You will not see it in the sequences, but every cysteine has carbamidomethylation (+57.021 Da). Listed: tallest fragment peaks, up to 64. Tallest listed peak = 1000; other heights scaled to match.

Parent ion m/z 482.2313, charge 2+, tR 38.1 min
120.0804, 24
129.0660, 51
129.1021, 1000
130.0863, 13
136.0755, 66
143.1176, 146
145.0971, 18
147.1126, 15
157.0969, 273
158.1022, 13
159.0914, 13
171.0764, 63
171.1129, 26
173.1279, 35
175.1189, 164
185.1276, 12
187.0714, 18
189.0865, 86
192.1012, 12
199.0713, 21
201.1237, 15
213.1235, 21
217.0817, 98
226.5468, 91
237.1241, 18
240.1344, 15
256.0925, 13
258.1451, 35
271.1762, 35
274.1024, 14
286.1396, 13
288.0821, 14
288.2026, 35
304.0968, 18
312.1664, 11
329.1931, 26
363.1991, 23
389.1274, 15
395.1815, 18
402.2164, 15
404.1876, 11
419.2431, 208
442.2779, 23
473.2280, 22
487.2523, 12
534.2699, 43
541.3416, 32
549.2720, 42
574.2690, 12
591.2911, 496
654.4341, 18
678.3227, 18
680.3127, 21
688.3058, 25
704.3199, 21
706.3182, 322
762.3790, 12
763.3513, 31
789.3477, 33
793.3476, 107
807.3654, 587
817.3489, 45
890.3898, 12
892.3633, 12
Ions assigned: 175.1189 = y1, 288.2026 = y2, 419.2431 = y3, 534.2699 = y4, 591.2911 = y5, 706.3182 = y6, 807.3654 = y7, 404.1876 = y7^2+, 157.0969 = b2, 258.1451 = b3, 789.3477 = b8, 271.1762 = y2-NH3, 402.2164 = y3-NH3, 574.2690 = y5-NH3, 688.3058 = y6-H2O, 395.1815 = y7-H2O^2+, 240.1344 = b3-H2O, 129.1021 = a2, 473.2280 = precursor-H2O^2+, 173.1279 = internal VT-CO, 189.0865 = internal TD-CO, 199.0713 = internal TD-H2O, 201.1237 = internal VT, 217.0817 = internal TD, 256.0925 = internal TDG-H2O, 274.1024 = internal TDG, 288.0821 = internal DGD, 304.0968 = internal GDM, 389.1274 = internal TDGD, 158.1022 = b2 isotope
Peptide call: GVTDGDMLR [near certain]
Mods: none
Calculated monoisotopic mass: 962.4491 Da
Backbone bonds with an ion: 7 of 8
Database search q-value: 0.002
Source protein: Fructose-1,6-bisphosphatase (Ferpe_1596, H9UDR2)
Protein positions: 273-281
Observed mass: 962.448 Da
Stretches of unproven order: G1-V2

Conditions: The sample analysed here came from Fervidobacterium pennivorans DSM 9078. Experimental condition: strain: DSM 9078; genome: CP003260. Protein digestion was performed with trypsin. Instrument used: Orbitrap Exploris 480.